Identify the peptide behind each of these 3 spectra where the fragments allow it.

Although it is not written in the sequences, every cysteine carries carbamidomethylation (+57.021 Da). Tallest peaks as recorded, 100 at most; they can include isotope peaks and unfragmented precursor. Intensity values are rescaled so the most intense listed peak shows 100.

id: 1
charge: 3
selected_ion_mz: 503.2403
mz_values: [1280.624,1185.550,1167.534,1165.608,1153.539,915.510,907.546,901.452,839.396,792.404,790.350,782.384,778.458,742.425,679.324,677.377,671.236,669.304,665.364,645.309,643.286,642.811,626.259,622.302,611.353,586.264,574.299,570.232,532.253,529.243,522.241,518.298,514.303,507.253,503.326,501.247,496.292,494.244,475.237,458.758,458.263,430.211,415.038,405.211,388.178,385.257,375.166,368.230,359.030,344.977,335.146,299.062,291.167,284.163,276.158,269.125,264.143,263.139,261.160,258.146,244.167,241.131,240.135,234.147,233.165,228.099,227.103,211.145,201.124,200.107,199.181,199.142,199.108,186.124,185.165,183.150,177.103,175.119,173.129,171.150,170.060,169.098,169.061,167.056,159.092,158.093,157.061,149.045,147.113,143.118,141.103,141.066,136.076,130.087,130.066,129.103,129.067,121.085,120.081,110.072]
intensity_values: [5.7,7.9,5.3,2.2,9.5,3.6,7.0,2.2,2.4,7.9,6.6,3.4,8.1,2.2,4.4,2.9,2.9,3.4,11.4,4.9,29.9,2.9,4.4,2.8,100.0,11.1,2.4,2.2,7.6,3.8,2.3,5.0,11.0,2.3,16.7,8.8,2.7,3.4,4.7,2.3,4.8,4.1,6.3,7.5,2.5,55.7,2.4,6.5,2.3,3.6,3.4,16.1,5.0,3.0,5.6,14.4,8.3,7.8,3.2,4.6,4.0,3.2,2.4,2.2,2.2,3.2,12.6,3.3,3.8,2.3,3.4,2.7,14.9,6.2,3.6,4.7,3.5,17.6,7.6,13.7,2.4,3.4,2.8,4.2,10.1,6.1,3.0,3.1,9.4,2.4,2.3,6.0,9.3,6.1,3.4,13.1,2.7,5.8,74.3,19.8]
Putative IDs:
#1 SSAD(-h2o)SYHLFINGSK (35%)
#2 S(-h2o)SADSYHLFINGSK (15%)
#3 SS(-h2o)ADSYHLFINGSK (15%)
#4 SSADS(-h2o)YHLFINGSK (5%)
#5 other (30%)
Too few site-determining ions to place the modification firmly.
Precursor neutral mass: 1506.699 Da
Ions assigned (top candidate): H immonium at 110.072; F immonium at 120.081; F immonium M+1 at 121.085; y1-H2O at 129.103; y1-NH3 at 130.087; Y immonium at 136.076; y1 at 147.113; b2-H2O at 157.061; b3-H2O at 228.099; y2 at 234.147; y3 at 291.167; y4-NH3 at 388.178; y4 at 405.211; y8^2 at 458.263; int(SYHL) at 501.247; y5 at 518.298; y10-H2O^2 at 574.299; y6 at 665.364; y7 at 778.458; y8 at 915.510; y10 at 1165.608

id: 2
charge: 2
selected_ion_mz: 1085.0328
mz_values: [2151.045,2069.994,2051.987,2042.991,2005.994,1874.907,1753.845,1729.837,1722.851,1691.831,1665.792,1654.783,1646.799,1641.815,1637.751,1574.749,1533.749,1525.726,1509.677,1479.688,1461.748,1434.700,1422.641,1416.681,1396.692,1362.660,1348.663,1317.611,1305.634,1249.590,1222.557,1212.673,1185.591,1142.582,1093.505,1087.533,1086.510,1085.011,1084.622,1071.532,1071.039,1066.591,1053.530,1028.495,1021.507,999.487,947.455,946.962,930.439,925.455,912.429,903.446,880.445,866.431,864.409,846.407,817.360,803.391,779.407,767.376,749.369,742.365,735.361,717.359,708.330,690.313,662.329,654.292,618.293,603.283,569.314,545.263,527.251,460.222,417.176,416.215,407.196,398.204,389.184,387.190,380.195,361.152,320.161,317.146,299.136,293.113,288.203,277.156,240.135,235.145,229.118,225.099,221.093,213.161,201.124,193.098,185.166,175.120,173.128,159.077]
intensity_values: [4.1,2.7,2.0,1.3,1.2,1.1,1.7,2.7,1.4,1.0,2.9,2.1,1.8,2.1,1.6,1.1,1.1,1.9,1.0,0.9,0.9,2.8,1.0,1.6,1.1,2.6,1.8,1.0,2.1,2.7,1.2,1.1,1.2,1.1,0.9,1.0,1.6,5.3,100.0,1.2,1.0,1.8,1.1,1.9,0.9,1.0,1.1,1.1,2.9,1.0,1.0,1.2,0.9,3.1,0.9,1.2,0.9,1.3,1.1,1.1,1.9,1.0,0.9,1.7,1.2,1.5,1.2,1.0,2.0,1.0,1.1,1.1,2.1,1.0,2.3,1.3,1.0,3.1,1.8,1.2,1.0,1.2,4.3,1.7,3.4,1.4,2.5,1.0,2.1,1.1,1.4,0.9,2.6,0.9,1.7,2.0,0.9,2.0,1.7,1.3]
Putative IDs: unassigned
Precursor neutral mass: 2168.051 Da

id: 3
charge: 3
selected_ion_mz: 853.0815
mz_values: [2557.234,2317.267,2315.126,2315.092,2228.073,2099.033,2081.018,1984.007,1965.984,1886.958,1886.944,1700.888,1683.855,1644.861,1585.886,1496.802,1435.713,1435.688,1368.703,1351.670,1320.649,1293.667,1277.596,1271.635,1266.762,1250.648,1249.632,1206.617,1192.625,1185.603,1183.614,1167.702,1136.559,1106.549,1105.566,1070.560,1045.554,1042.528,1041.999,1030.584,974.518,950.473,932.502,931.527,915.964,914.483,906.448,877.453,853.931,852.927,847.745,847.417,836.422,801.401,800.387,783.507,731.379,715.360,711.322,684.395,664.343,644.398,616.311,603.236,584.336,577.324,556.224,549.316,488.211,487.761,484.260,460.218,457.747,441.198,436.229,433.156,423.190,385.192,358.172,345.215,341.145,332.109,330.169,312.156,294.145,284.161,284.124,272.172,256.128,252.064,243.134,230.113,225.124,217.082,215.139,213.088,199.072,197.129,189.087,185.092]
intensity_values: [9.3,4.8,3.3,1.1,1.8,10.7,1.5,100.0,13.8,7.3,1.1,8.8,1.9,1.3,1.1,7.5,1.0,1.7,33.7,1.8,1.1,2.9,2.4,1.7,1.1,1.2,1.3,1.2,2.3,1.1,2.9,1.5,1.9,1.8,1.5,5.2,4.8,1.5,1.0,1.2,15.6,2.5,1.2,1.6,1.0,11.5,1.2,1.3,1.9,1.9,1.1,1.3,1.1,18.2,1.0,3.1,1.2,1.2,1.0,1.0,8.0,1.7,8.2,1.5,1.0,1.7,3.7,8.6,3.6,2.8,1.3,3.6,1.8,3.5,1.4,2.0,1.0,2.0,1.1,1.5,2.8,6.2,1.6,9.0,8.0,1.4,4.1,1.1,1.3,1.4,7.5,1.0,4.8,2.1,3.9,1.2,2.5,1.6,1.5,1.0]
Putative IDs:
#1 (fo)-ITSEDPGEGFKPSNGVLHDLNFR (65%)
#2 IT(fo)SEDPGEGFKPSNGVLHDLNFR (15%)
#3 ITS(fo)EDPGEGFKPSNGVLHDLNFR (5%)
Too few site-determining ions to place the modification firmly.
Precursor neutral mass: 2556.223 Da
Ions assigned (top candidate): int(PS) at 185.092; int(TS) at 189.087; int(SE-H2O) at 199.072; int(DP) at 213.088; a2 at 215.139; int(SE) at 217.082; b2-H2O at 225.124; b2 at 243.134; int(PGE) at 284.124; b3-H2O at 312.156; b3 at 330.169; int(SED) at 332.109; int(PGEG) at 341.145; int(SNGV) at 358.172; int(TSED) at 433.156; y3 at 436.229; b4-H2O at 441.198; y7^2 at 457.747; int(PGEGF) at 488.211; y4 at 549.316; b5-H2O at 556.224; int(PGEGFK) at 616.311; y5 at 664.343; y6 at 801.401; prec-NH3^3 at 847.417; prec-NH3^3 M+1 at 847.745; y7 at 914.483; y11 at 1271.635; y12-NH3 at 1351.670; y12 at 1368.703; y13 at 1496.802; y15-NH3 at 1683.855; y15 at 1700.888; y17 at 1886.944; y18-H2O at 1965.984; y18 at 1984.007; y19-H2O at 2081.018; y19 at 2099.033; y20 at 2228.073; y21 at 2315.092; prec at 2557.234

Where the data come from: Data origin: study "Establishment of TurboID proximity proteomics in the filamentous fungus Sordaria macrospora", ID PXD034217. The sample derives from Sordaria macrospora. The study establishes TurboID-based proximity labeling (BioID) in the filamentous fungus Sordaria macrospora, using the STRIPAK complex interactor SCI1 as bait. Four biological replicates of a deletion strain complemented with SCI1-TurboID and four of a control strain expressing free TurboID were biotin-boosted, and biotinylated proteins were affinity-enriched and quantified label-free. The protease here was trypsin. Measurements were performed with Q Exactive HF as the instrument. Multiply charged fragments may be listed at their singly charged m/z, since the data were charge-deconvoluted.